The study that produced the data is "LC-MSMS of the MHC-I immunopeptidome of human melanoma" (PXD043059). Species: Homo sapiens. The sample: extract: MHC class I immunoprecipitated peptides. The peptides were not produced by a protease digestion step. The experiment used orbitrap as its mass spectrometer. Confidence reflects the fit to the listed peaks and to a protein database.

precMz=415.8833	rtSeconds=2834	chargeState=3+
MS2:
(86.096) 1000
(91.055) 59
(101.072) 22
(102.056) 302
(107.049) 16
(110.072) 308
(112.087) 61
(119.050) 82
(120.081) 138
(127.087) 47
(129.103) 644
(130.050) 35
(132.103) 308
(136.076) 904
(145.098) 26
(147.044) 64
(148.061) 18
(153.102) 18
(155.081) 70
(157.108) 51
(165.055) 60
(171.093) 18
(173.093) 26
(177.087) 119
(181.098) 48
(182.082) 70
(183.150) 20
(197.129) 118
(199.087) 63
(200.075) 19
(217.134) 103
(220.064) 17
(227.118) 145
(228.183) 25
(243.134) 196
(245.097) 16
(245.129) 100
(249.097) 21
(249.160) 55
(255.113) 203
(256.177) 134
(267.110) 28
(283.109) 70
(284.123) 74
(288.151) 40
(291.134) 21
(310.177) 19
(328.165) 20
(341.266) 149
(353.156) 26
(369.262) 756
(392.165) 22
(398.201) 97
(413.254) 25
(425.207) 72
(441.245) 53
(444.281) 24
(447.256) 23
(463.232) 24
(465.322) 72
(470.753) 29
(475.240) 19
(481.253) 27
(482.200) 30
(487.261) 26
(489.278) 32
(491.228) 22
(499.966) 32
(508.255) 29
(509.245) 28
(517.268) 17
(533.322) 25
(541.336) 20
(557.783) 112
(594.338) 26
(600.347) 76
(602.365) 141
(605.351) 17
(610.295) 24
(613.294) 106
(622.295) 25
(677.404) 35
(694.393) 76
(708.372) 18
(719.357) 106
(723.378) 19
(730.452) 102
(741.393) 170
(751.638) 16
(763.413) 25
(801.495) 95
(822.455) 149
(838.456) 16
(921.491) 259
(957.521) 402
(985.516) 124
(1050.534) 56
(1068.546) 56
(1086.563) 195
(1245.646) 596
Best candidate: M(+15.99)PFIKSQHEL
Confidence: firm
Next best: n/a
Elemental formula: C56H88N14O16S
Calculated monoisotopic mass: 1244.6223 Da
Precursor mass error: +4.6 ppm
Bond coverage: 6 of 9
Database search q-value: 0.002
Protein's organism: Homo sapiens
What each peak is: {"imm L/I": 86.096, "imm Q": 101.072, "imm E": 102.056, "imm H": 110.072, "imm F": 120.081, "y1": 132.103, "b2-64": 181.098, "y2-18": 243.134, "b2": 245.097, "b3-64": 328.165, "int. SQH": 353.156, "b3": 392.165, "y3": 398.201, "int. KSQH": 481.253, "int. SQHE": 482.200, "y4-18": 508.255, "y5": 613.294, "y6-18": 723.378, "y6": 741.393, "b9-64": 1050.534}
Looks chimeric with: RMHLRQYEL (3+, m/z 415.89): b2 288.151, b3 425.207, b5 694.393, y5 708.372, b6 822.455, b7 985.516